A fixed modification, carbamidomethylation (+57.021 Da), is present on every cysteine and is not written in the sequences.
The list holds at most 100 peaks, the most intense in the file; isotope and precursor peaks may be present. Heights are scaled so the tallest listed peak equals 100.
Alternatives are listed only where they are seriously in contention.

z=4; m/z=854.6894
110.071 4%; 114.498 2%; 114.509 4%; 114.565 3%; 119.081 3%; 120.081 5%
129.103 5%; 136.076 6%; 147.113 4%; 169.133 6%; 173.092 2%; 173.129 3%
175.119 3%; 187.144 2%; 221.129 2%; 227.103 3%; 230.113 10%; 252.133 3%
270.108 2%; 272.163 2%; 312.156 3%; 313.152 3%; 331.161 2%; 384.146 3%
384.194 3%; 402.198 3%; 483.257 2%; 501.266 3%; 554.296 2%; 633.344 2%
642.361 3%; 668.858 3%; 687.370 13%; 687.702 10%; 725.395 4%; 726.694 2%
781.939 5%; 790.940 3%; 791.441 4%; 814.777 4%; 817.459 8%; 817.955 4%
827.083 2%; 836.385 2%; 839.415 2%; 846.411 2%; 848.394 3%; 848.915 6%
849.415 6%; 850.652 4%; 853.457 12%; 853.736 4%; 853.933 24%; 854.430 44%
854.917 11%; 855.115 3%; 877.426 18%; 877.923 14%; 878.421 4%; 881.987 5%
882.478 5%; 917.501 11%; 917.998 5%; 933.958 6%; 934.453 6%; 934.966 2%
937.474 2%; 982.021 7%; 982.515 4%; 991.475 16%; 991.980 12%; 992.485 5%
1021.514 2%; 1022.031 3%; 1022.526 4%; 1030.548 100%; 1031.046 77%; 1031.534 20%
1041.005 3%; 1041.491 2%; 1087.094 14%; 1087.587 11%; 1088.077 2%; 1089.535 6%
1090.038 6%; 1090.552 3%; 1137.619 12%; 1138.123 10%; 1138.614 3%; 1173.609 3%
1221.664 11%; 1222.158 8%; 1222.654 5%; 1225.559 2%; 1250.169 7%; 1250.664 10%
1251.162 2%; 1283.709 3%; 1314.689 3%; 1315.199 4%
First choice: TQTAVASEEGPATLPEAEALLAQHAALRGEVER [near certain, 99%]
Precursor mass error: -2.8 ppm
Bonds covered: 19 of 32
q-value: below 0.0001
Residues the ladder does not order: T1-Q2, A6-E8, P11-T13, H24-E32
Peaks accounted for: imm H 110.071, int TA 173.092, y1 175.119, int PE 227.103, b2 230.113, int TAV 272.163, b3-H2O 313.152, b3 331.161, b4-H2O 384.194, b4 402.198, b5-H2O 483.257, b5 501.266, b6-H2O 554.296, y11++ 633.344, y12++ 668.858, y19+++ 687.370, y19+++ iso1 687.702, y13++ 725.395, y14++ 781.939, y23+++ 814.777, y15++ 817.459, y15++ iso1 817.955, y16++ 881.987, y17++ 917.501, y17++ iso1 917.998, y18++ 982.021, y18++ iso1 982.515, y19-NH3++ 1022.031, y19-NH3++ iso1 1022.526, y19++ 1030.548, y19++ iso1 1031.046, y20++ 1087.094, y20++ iso1 1087.587, y10 1137.619, y10 iso1 1138.614, y23++ 1221.664, y23++ iso1 1222.158, y23++ iso2 1222.654, b13-H2O 1225.559, y24++ 1250.169, y24++ iso1 1250.664, y24++ iso2 1251.162, y25++ 1314.689, y25++ iso1 1315.199

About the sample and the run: Species in the dataset: Homo sapiens and Mus musculus. The sample: strain: C57BL/6; material: cerebellum; genotype: Sacs knockout; extract: whole tissue lysate (8 M urea); method: Orbitrap Exploris 480. The digest was prepared with trypsin. Frag. method: HCD.